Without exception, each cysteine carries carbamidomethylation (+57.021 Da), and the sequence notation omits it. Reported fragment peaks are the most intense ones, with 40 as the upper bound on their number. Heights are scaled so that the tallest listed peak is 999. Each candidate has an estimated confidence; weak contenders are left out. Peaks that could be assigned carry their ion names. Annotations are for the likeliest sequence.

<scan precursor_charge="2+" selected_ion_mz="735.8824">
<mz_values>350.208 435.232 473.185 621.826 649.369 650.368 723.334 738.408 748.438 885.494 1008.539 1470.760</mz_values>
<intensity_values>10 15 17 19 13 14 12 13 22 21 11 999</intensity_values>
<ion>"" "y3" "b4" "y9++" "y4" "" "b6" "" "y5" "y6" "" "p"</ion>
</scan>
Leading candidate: LDEDLHVK[hydroxyisobutyryl]YPR
Conf.: 0.40
Other possibilities: other [0.60]
Neutral mass: 1469.750 Da

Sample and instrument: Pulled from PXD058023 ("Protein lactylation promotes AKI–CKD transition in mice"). Taxon: Mus musculus. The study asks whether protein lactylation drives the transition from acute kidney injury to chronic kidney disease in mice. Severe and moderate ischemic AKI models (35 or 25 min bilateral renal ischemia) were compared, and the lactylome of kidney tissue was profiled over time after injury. Recorded for this sample: material: kidney. Digestion was done with trypsin. The experiment used timsTOF Pro as its mass spectrometer. These are deconvoluted peaks, so an ion of higher charge, the precursor included, can appear at its 1+ m/z.